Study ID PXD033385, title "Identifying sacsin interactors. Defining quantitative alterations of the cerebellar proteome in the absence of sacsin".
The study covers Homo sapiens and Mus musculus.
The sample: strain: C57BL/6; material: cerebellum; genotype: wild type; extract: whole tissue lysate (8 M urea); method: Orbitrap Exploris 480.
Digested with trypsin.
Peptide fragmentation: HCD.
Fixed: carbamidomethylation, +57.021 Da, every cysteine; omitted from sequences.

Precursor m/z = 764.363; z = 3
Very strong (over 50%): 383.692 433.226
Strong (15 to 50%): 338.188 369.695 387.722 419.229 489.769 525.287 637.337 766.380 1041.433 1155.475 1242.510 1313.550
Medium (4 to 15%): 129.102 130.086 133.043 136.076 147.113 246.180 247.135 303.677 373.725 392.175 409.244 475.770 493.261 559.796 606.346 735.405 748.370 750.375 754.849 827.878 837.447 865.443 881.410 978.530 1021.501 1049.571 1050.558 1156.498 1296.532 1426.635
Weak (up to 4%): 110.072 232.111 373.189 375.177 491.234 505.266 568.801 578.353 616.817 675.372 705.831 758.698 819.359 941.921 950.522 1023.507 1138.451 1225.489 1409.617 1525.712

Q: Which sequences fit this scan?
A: {"RQAHLCVLASNCDEPMYVK": "confident"}

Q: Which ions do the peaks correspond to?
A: b6(2+) = 383.692, b7(2+) = 433.226, b8(2+) = 489.769, y10 = 1242.510, y5 = 637.337, y11 = 1313.550, b9(2+) = 525.287, b6 = 766.380, y9 = 1155.475, y8 = 1041.433, b4 = 493.261, b5 = 606.346, y1 = 147.113, b7 = 865.443, y12 = 1426.635, b8 = 978.530, y7 = 881.410, b5(2+) = 303.677, b9 = 1049.571, b14(2+) = 827.878, y2 = 246.180, b4(2+) = 247.135, y3 = 409.244, immonium C(cam) = 133.043, b10-H2O(2+) = 559.796, a7 = 837.447, y11-NH3 = 1296.532, y1-NH3 = 130.086, y1-H2O = 129.102, immonium Y = 136.076, b6-H2O = 748.370, y10-NH3 = 1225.489, immonium H = 110.072, b10(2+) = 568.801, b11-H2O(2+) = 616.817, b13 = 1525.712, int PMYV = 491.234, b16(2+) = 941.921, a5 = 578.353, y9-NH3 = 1138.451, b14-NH3(2+) = 819.359, b12(2+) = 705.831, int LCV = 373.189, y12-NH3 = 1409.617, b6-NH3(2+) = 375.177

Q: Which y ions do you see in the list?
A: y1, y2, y3, y5, y7, y8, y9, y10, y11 and y12.

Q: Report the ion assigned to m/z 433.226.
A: m/z 433.226 corresponds to b7(2+), i.e. the first 7 residues (RQAHLCV), charge 2+.